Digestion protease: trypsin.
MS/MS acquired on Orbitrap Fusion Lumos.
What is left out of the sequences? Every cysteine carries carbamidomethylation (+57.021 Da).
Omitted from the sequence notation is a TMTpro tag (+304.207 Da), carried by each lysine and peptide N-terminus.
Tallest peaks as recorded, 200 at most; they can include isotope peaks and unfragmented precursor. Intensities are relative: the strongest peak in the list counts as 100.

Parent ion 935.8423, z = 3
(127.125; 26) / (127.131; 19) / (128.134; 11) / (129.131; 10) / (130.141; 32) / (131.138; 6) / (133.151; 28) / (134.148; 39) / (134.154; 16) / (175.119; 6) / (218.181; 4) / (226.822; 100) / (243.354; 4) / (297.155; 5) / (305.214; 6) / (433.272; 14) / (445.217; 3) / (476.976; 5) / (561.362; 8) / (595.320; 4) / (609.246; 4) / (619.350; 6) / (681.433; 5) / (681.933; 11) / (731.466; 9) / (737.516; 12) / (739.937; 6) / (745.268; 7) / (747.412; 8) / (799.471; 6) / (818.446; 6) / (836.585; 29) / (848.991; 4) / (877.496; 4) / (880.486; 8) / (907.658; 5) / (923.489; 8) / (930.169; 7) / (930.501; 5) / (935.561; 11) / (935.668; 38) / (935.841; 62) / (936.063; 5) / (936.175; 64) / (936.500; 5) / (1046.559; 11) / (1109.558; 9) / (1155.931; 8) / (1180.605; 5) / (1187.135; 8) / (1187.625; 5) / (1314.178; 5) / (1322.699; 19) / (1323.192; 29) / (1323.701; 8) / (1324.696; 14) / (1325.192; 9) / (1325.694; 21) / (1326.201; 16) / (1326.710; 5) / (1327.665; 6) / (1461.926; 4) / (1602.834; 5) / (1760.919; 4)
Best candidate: QWQAIDKFAGENTIYGSIR
Certainty: very strong, 99%
Mods: only the fixed ones; Molecular formula: C115[13C]14H199N29[15N]4O36; Calculated monoisotopic mass: 2804.5107 Da; Mass error: -2.0 ppm; Share of listed intensity explained: 51%; Cleavages seen: 12 of 18; Residues whose order the peaks leave open: I5-D6, N12-I14, Y15-I18
Peak annotations: 175.119 y1 +R, 595.320 y5, 923.489 y8 +NTI, 1109.558 y10 +GE, 1180.605 y11 +A, 1327.665 y12 +F, 880.486 y13^2+ +K, 1187.135 y18^2+, 433.272 b1 +Q, 619.350 b2 +W, 747.412 b3 +Q, 818.446 b4 +A, 1046.559 b6 +ID, 739.937 b7^2+ +K, 848.991 b9^2+ +FA, 877.496 b10^2+ +G, 930.169 parent-NH3^3+, 935.841 parent^3+, 305.214 cleaved tag, 127.125 reporter ion, 127.131 reporter ion, 128.134 reporter ion, 129.131 reporter ion, 130.141 reporter ion, 131.138 reporter ion, 133.151 reporter ion, 134.148 reporter ion, 134.154 reporter ion, 930.501 parent-NH3^3+ isotope, 936.175 parent^3+ isotope